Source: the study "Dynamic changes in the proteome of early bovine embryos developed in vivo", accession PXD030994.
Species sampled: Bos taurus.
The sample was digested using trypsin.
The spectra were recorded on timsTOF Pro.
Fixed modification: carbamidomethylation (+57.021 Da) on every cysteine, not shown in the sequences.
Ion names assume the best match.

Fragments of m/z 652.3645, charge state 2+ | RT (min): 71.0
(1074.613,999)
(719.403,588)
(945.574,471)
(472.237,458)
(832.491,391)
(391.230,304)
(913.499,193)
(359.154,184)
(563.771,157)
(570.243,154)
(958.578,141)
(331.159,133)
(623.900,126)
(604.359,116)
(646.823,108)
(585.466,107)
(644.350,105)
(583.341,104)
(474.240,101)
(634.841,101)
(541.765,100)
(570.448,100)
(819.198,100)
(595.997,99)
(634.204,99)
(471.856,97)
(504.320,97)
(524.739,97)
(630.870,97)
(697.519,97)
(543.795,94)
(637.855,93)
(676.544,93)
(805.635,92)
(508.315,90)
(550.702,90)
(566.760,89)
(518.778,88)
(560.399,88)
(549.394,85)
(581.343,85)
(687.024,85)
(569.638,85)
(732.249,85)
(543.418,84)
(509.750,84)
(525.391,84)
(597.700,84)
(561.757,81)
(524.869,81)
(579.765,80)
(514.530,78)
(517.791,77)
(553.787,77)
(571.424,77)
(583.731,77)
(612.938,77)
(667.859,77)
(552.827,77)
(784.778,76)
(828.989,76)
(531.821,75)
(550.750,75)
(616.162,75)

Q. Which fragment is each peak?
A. 391.230 y3, 504.320 y4, 719.403 y6, 832.491 y7, 945.574 y8, 1074.613 y9, 359.154 b3, 472.237 b4, 913.499 b8, 331.159 a3

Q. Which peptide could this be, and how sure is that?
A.
#1 TQELLSQLPFK (confidence 0.99)

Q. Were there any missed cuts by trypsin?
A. No, none.

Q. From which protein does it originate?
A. Glutaredoxin-1 (GLRX, P10575), residues 29 to 39; number of other genes with the same peptide: 2.